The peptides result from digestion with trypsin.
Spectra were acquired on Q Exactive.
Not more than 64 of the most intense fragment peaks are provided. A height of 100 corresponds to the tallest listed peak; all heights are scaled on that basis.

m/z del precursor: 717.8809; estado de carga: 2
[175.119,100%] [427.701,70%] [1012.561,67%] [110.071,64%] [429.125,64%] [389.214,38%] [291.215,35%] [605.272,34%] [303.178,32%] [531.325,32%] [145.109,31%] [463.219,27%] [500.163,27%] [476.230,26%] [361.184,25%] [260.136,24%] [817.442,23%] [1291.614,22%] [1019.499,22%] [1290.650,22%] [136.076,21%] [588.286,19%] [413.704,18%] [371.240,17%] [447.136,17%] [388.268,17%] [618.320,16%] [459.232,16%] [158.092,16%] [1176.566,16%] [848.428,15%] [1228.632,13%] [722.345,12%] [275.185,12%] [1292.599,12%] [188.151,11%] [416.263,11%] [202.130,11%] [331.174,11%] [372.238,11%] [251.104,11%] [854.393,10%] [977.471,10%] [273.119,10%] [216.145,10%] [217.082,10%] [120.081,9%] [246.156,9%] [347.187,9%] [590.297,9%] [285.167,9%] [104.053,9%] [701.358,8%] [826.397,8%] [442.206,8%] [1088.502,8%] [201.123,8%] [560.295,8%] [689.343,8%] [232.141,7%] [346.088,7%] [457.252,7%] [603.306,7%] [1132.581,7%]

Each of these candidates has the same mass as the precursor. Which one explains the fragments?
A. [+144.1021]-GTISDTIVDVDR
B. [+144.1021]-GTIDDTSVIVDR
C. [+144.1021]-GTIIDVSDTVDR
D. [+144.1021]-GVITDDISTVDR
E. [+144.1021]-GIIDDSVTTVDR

[+144.1021]-GTISDTIVDVDR, choice A. Matched fragment ions of the b and y series: 10 for A, 7 for B, 7 for C, 3 for D and 3 for E.

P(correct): 0.99
Labelled peaks: y1 175.119; y3 389.214; y5 603.306; y7 817.442; y9 1019.499; y10 1132.581; b1 202.130; b2 303.178; b3 416.263; b5 618.320; y1-NH3 158.092; y2-NH3 273.119; b2-H2O 285.167; b6-H2O 701.358; a2 275.185; a3 388.268; intact tag 145.109